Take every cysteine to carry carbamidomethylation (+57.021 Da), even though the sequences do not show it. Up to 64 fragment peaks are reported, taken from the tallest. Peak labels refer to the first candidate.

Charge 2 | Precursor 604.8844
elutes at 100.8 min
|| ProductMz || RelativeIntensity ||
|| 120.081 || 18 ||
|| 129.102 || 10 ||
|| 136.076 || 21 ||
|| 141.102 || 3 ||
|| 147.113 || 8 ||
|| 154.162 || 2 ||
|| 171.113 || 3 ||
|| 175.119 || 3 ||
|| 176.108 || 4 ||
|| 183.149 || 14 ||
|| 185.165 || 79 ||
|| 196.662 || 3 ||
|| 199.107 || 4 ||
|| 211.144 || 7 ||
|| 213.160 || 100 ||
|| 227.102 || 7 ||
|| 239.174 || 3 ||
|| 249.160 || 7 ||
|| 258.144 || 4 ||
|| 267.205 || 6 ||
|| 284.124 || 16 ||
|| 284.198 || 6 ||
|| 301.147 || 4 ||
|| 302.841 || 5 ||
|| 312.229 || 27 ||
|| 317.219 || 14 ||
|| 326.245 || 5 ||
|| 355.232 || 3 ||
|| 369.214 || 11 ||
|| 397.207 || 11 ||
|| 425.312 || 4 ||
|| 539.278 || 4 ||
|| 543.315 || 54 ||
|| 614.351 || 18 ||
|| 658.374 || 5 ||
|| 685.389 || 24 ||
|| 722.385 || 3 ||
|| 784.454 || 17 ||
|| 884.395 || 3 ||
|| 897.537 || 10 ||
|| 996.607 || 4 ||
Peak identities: [(129.102, "y1-H2O"), (147.113, "y1"), (171.113, "VA internal"), (185.165, "a2"), (199.107, "PE-CO internal"), (213.160, "b2"), (227.102, "PE internal"), (284.124, "PEG internal"), (284.198, "LVA internal"), (312.229, "b3"), (317.219, "y3"), (326.245, "LVL internal"), (355.232, "LVAA internal"), (397.207, "PEGI internal"), (425.312, "b4"), (543.315, "y5"), (614.351, "y6"), (685.389, "y7"), (784.454, "y8"), (897.537, "y9"), (996.607, "y10")]
Hits: {"VLVLVAAPEGIK": 0.99}
Modifications: none
Bonds covered: 8 of 11
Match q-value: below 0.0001
Measured neutral mass: 1207.754 Da
Order not shown by the fragments: V1-L2, P8-E9, G10-I11

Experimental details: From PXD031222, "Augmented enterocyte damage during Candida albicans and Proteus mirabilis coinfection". Organisms in this study: Candida albicans and Proteus mirabilis HI4320. Experimental condition: strain: HI4320; medium: KBM cell culture medium; treatment: none (unconditioned medium); time: 5 h. Digested with trypsin. Data were collected on Q Exactive HF.